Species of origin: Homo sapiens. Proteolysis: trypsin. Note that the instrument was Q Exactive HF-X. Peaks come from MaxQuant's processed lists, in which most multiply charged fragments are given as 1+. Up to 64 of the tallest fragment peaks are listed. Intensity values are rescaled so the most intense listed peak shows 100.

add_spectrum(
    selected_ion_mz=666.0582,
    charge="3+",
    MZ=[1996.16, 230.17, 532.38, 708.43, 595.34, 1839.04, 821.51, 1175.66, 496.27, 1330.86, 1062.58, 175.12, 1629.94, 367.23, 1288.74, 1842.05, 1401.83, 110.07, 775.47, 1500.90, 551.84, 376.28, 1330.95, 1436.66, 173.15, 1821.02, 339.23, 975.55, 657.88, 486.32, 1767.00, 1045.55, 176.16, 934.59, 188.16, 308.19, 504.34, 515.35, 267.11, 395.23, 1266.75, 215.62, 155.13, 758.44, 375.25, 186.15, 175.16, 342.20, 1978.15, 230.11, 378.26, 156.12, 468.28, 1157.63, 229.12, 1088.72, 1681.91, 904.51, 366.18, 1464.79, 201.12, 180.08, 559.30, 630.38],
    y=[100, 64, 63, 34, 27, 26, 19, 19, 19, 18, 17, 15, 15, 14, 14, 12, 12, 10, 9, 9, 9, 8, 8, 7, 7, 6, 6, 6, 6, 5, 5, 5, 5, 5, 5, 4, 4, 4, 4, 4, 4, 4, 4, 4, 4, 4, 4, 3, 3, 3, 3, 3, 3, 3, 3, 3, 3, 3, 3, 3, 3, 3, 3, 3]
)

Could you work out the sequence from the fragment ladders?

The precursor m/z of 666.0582 at charge 3+ translates to a neutral mass of 1995.153 Da.

From a start of water plus a proton (19.018), the y ions read from the C-terminal end:
y1 175.12: +156.10 = R
y2 532.38: +357.26 = K(+229.16)
y4 775.47: +243.09 = a gap consistent with D + Q, or E + N, or G + W
y5 904.51: +129.04 = E
y6 975.55: +71.04 = A
y7 1062.58: +87.03 = S
y8 1175.66: +113.08 = L/I
y9 1288.74: +113.08 = L/I
y10 1401.83: +113.09 = L/I
y11 1500.90: +99.07 = V
y12 1629.94: +129.04 = E
The whole peptide (MH+) lies 366.22 above the last y ion, matching H with the terminal +229.16

b series from the N-terminal end, starting value H+ (1.007):
b1 367.23: +366.22 = H with the terminal +229.16
b2 496.27: +129.04 = E
b3 595.34: +99.07 = V
b4 708.43: +113.09 = L/I
b5 821.51: +113.08 = L/I
b6 934.59: +113.08 = L/I
b 1464.79: +530.20 = a gap, not read here
(MH+ - H2O) less the final b ion: 513.36 = a gap consistent with K(+229.16) + R

Result: (+229.16)-HEVLLLSAE[gap 243.09]K(+229.16)R, incomplete where a mass is shown. L stands for leucine or isoleucine, which have the same mass.

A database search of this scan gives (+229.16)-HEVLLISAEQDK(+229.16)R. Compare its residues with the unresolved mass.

243.09 Da is QD, whose residues add up to 243.086.
Whole peptide: calculated 1995.152 Da, measured 1995.153.

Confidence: 0.99
Matched peaks: 110.07 immonium H, 175.12 y1, 201.12 int. IS, 229.12 int. EV, 230.17 cleaved tag, 339.23 a1, 342.20 int. EVL, 367.23 b1, 468.28 a2, 496.27 b2, 515.35 y2-NH3, 532.38 y2, 595.34 b3, 630.38 y3-NH3, 708.43 b4, 758.44 y4-NH3, 775.47 y4, 821.51 b5, 904.51 y5, 934.59 b6, 975.55 y6, 1045.55 y7-NH3, 1062.58 y7, 1175.66 y8, 1288.74 y9, 1401.83 y10, 1464.79 b11, 1500.90 y11, 1629.94 y12, 1996.16 precursor